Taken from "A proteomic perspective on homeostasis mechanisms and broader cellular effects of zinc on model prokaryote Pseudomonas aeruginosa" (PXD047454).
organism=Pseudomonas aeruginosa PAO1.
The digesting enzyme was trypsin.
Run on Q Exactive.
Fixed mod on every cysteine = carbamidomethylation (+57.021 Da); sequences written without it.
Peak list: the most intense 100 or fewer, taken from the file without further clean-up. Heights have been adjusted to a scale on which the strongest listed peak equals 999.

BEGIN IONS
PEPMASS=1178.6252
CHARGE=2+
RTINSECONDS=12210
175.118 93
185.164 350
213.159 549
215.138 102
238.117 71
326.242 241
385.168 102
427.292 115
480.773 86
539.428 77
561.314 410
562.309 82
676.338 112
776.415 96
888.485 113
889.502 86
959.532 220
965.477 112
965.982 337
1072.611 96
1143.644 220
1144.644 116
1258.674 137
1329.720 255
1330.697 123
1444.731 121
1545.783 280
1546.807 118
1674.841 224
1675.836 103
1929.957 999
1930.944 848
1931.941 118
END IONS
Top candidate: VILTPSAETDADALALVDSLWR (prob. 99%)
Annotation: 175.118 y(1), 561.314 y(4), 676.338 y(5), 888.485 y(7), 959.532 y(8), 1072.611 y(9), 1143.644 y(10), 1258.674 y(11), 1329.720 y(12), 1444.731 y(13), 1545.783 y(14), 1674.841 y(15), 1929.957 y(18), 965.477 y(18)(2+), 213.159 b(2), 326.242 b(3), 427.292 b(4), 185.164 a(2), 215.138 int LT, 385.168 int PSAE, 1144.644 y(10) 13C, 1675.836 y(15) 13C, 1930.944 y(18) 13C, 1931.941 y(18) 13C2